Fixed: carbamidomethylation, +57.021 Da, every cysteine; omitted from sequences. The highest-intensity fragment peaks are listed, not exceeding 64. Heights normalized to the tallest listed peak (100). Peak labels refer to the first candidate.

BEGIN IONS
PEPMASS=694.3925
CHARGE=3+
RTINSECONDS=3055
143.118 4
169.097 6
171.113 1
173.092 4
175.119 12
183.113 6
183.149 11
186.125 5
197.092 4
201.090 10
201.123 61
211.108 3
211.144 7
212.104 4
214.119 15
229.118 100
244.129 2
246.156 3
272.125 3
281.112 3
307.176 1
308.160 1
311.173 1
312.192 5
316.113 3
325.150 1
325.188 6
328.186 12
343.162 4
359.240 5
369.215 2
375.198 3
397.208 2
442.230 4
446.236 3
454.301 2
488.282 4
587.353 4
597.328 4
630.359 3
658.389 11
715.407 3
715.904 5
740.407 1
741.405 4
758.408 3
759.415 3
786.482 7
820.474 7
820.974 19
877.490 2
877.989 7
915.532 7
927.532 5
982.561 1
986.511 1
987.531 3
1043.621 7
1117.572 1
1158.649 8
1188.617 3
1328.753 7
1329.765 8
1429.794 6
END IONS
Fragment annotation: 175.12 [y1] | 246.16 [y2] | 359.24 [y3] | 488.28 [y4] | 587.35 [y5] | 658.39 [y6] | 786.48 [y7] | 915.53 [y8] | 1043.62 [y9] | 1158.65 [y10] | 1328.75 [y12] | 1429.79 [y13] | 715.41 [y13^2+] | 820.47 [y15^2+] | 877.49 [y16^2+] | 229.12 [b2] | 328.19 [b3] | 442.23 [b4] | 211.11 [b2-H2O] | 201.12 [a2] | 143.12 [GI-CO internal] | 171.11 [GI internal] | 183.15 [PL-CO internal] | 186.13 [VN-CO internal] | 211.14 [PL internal] | 212.10 [NP internal] | 214.12 [VN internal] | 244.13 [DK internal] | 311.17 [VNP internal] | 312.19 [PLT internal] | 325.15 [EVN-H2O internal] | 325.19 [NPL internal] | 343.16 [EVN internal] | 369.22 [PLTG internal] | 597.33 [PLTGID internal] | 1329.77 [y12 isotope]
Matches:
  VEVNPLTGIDKEKAVEIAR - 99%
Modified residues: none
Error: +1.4 ppm
Matched intensity: 76%
Backbone bonds with an ion: 15 of 18
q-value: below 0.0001
Looks chimeric with: AEAEDLQALAAER (2+, m/z 693.85): 272.13 [b3] | 375.20 [y3] | 446.24 [y4] | 630.36 [y6]

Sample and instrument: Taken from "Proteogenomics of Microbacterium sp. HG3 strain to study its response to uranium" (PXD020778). The biological source of the sample is Microbacterium sp. Recorded for this sample: strain: HG3. The peptides result from digestion with trypsin. Data were collected on Q Exactive HF.